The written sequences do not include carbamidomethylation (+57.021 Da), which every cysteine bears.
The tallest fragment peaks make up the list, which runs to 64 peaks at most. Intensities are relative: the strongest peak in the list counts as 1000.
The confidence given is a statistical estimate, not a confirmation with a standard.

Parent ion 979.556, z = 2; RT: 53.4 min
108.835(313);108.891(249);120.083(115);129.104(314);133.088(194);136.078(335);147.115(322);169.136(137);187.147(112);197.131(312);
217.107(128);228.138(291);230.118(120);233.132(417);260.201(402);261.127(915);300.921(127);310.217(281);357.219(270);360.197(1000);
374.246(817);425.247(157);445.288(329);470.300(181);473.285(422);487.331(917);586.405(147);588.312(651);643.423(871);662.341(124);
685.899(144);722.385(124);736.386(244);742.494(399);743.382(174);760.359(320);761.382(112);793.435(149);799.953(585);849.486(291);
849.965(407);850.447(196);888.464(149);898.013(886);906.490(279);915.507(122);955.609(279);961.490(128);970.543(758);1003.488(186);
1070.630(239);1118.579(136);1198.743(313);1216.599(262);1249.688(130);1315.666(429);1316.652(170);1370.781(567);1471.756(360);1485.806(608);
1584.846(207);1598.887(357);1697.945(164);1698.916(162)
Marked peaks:
y1	147.115
y2	260.201
y3	374.246
y4	487.331
y5	586.405
y6	643.423
y7	742.494
y9	955.609
y10	1070.630
y11	1198.743
y13	1370.781
y13^2+	685.899
y14	1485.806
y15	1598.887
y15^2+	799.953
y16^2+	849.486
y17^2+	898.013
b2	261.127
b3	360.197
b4	473.285
b5	588.312
b7	760.359
b8	888.464
b9	1003.488
b11	1216.599
b12	1315.666
b14	1471.756
b14^2+	736.386
b15	1584.846
b17^2+	906.490
y1-H2O	129.104
y3-NH3	357.219
y4-NH3	470.300
a2	233.132
a4	445.288
precursor-H2O^2+	970.543
int(PV-CO)	169.136
int(PV)	197.131
int(LN)	228.138
int(PVI)	310.217
int(PVID)	425.247
imm. Y	136.078
Best match: YPVIDGDKDNVVGVLNLK - high, 90%
Formula: C88H144N22O28; Monoisotopic mass: 1957.0520 Da; Matched intensity: 83%; Bond coverage: 15 of 17; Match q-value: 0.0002; From protein: Putative magnesium efflux pump (yhdP, A0A2X0RRQ0); Organism: Brochothrix thermosphacta; Measured neutral mass: 1957.097 Da

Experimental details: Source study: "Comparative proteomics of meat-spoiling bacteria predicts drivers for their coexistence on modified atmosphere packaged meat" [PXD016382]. Sample conditions: material: bacterial cells; medium: meat simulation medium; time: exponential growth phase. Peptides were produced with trypsin as the protease. Spectra were recorded on Q Exactive HF-X using HCD fragmentation.